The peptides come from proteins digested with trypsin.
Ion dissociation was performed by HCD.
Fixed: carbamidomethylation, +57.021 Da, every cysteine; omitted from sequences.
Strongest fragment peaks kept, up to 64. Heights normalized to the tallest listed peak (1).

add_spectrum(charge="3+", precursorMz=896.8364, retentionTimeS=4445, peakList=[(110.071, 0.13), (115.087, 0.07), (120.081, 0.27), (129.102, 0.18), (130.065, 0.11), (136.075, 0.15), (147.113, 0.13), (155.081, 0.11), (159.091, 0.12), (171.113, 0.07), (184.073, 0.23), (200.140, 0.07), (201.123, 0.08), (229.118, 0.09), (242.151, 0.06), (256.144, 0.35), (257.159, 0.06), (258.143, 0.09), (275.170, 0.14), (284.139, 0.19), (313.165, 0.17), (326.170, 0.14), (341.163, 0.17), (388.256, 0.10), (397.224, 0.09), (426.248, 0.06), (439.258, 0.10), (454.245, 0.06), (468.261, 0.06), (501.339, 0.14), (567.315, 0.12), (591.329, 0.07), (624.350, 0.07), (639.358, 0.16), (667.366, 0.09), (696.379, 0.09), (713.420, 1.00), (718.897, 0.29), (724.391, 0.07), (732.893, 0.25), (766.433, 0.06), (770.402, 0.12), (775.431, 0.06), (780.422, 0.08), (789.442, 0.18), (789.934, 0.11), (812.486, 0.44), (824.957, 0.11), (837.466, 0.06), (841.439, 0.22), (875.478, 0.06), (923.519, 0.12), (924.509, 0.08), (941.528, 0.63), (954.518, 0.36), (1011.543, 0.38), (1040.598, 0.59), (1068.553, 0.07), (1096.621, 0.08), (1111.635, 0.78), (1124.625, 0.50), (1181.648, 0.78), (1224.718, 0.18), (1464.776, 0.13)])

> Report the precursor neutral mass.
It comes to 2687.487 Da, via (m/z − 1.00728) × 3.

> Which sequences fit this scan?
FGLAHLMALGLGPWLAVEVPDLIQK (0.99)

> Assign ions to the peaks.
y1+ 147.113, y2+ 275.170, y3+ 388.256, y4+ 501.339, y6+ 713.420, y7+ 812.486, y8+ 941.528, y9+ 1040.598, y10+ 1111.635, y11+ 1224.718, b6+ 639.358, b7+ 770.402, b8+ 841.439, b9+ 954.518, b10+ 1011.543, b11+ 1124.625, b12+ 1181.648, b12++ 591.329, b14+ 1464.776, b14++ 732.893, b15++ 789.442, b16++ 824.957, y1-H2O+ 129.102, y2-H2O+ 257.159, y2-NH3+ 258.143, y8-H2O+ 923.519, y8-NH3+ 924.509, int(GP) 155.081, int(GL) 171.113, int(VE-CO) 201.123, int(VE) 229.118, int(IQ) 242.151, int(PW-CO) 256.144, int(PW) 284.139, int(EVP) 326.170, int(GPW) 341.163, int(PWL) 397.224, int(PDLI) 439.258, int(LGPW) 454.245, int(PWLA) 468.261, int(PDLIQ) 567.315, immonium H 110.071, immonium F 120.081, immonium W 159.091

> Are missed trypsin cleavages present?
The peptide contains none.